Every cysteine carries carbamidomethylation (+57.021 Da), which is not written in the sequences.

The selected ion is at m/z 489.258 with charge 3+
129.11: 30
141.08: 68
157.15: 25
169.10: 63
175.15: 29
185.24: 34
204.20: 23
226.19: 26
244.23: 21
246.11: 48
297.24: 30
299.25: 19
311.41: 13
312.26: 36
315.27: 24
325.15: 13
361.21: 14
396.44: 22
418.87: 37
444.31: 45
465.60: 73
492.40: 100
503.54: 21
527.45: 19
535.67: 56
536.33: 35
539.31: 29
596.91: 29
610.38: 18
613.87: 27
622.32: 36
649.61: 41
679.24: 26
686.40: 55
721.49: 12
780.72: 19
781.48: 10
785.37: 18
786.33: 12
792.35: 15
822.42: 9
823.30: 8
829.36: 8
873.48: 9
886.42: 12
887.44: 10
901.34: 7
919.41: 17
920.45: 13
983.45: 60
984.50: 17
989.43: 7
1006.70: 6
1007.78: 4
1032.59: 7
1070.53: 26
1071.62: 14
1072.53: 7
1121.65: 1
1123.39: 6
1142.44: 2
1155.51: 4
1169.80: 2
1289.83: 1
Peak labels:
* 175.15 = y1
* 312.26 = y2
* 539.31 = y4
* 686.40 = y5
* 785.37 = y6
* 886.42 = y7
* 983.45 = y8
* 492.40 = y8^2
* 1070.53 = y9
* 535.67 = y9^2
* 1169.80 = y10
* 613.87 = y11^2
* 649.61 = y12^2
* 465.60 = y13^3
* 169.10 = b2
* 297.24 = b4
* 157.15 = y1-H2O
* 141.08 = a2
* 786.33 = y6 M+1
* 984.50 = y8 M+1
* 1071.62 = y9 M+1
Possible peptides:
1. APAGVSPTVM[+15.9949]NLHR (99%)
PTMs: oxidation on M10
Formula: C62H104N20O19S
Theoretical neutral mass: 1464.7507 Da
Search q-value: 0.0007
Observed mass: 1464.752 Da
Cleavage: one end was not made by the enzyme

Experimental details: Species sampled: Danio rerio. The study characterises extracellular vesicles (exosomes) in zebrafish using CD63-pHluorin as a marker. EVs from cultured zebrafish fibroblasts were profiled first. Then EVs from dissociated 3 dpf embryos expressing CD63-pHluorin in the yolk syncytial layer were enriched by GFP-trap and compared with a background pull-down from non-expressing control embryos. The sample: material: extracellular vesicles. Enzyme used for proteolysis: trypsin. Spectra were recorded on LTQ Orbitrap using HCD fragmentation. Expect fragment mass errors of up to 0.5 m/z.